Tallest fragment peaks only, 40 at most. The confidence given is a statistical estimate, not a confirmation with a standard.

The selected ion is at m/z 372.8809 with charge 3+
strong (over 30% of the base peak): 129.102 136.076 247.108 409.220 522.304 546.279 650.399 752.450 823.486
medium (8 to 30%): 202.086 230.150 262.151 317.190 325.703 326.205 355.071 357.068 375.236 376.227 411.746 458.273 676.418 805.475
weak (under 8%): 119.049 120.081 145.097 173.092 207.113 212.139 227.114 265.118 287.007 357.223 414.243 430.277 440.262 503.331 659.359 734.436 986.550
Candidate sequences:
#1 RVTTIARNW (90%)
Mods: none
Calculated monoisotopic mass: 1115.6200 Da
Precursor error: +0.8 ppm
Bonds covered: 3 of 8
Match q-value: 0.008
Precursor neutral mass: 1115.621 Da
Ion assignments: 120.08 = b2-NH3++ | 357.22 = b3 | 430.28 = a4 | 440.26 = b4-H2O | 458.27 = b4 | 546.28 = y4 | 659.36 = y5

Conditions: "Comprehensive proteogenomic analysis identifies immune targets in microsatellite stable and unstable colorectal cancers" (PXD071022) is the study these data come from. Sampled organism(s): Homo sapiens. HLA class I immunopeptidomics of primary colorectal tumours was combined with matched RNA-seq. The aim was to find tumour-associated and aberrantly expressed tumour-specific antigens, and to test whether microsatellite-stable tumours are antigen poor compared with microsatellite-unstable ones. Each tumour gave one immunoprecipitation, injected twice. The sample: material: primary tumor tissue (colon); clinical group: colorectal adenocarcinoma; extract: HLA class I peptides (W6/32 immunoprecipitation). There was no protease digestion in this experiment. Mass spectrometer: Orbitrap Ascend.